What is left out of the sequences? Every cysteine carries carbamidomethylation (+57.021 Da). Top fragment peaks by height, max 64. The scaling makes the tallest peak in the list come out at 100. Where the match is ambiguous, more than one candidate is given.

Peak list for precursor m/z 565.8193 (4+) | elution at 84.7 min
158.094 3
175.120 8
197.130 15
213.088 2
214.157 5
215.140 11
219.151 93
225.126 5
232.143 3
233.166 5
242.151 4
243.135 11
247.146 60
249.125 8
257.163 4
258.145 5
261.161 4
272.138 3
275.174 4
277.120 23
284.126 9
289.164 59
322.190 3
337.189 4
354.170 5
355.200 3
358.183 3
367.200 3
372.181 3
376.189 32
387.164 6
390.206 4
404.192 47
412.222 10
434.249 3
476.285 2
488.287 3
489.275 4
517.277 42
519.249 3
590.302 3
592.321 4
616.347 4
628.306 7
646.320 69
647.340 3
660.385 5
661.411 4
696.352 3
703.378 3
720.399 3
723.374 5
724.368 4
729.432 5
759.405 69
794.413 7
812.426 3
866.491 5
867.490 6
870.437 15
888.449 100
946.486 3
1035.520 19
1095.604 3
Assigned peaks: 275.174 = y2, 488.287 = y4, 616.347 = y5, 729.432 = y6, 866.491 = y7, 812.426 = b8, 257.163 = y2-18, 258.145 = y2-17, 723.374 = b7-18, 794.413 = b8-18
Best candidate: EGTIKPDAIQIEVHLQNVQK
Probability correct: 0.90
Formula: C99H166N28O32
Share of listed intensity explained: 5%
Bond coverage: 6 of 19
Measured neutral mass: 2259.248 Da

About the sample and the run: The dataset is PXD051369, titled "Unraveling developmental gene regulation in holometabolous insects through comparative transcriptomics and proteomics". Organism: Bombyx mori. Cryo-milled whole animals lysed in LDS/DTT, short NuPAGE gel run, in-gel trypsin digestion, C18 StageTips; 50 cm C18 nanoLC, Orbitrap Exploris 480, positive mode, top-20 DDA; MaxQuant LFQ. Experimental condition: material: whole animal; time: egg, freshly laid (white); stage: egg. The digestion used trypsin. Mass spectrometer Orbitrap Exploris 480, fragmentation HCD.